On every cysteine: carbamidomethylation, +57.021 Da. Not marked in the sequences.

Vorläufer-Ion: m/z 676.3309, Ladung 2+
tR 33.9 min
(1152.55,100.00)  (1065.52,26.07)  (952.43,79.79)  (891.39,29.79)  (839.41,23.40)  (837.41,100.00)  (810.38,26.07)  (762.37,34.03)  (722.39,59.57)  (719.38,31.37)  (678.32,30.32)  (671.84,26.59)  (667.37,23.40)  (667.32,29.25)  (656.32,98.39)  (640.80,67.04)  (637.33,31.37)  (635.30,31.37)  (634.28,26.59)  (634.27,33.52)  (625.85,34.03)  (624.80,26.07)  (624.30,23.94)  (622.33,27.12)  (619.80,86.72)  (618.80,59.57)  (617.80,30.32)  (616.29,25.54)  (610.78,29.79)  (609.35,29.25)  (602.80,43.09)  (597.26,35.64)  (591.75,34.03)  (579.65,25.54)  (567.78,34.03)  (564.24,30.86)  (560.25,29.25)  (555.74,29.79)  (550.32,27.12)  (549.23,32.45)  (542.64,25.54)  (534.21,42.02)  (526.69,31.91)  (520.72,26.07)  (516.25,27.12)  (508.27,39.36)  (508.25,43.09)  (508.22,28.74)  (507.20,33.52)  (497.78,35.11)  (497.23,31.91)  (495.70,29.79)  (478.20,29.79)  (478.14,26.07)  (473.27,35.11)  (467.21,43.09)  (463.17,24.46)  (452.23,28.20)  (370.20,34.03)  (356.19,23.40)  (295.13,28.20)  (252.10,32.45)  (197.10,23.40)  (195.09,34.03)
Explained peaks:
| m/z | ion |
|---|---|
| 295.13 | y2 +FE |
| 508.25 | y4 +GR |
| 722.39 | y6 +TI |
| 837.41 | y7 +D |
| 952.43 | y8 +D |
| 1065.52 | y9 +L |
| 1152.55 | y10 +S |
| 640.80 | y11^2+ +Q |
| 602.80 | b11^2+ |
| 567.78 | y10-H2O^2+ |
| 497.23 | b5-H2O |
| 667.32 | parent-H2O^2+ |
Match: AQSLDDTIGRFE
Reliability: 99%
Formula: C57H90N16O22
Matched intensity: 27%
Backbone bonds with an ion: 9 of 11
Species: Caulobacter vibrioides
Measured neutral mass: 1350.647 Da
Order not shown by the fragments: T7-I8, G9-R10

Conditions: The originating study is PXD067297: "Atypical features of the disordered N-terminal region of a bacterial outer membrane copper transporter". The specimen is from Caulobacter vibrioides NA1000. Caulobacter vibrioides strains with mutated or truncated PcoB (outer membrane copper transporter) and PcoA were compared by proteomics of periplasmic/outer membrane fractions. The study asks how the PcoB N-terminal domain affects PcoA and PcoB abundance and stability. Experimental condition: strain: NA1000; medium: PYE. Proteolytic enzyme: trypsin. Source instrument: timsTOF Pro.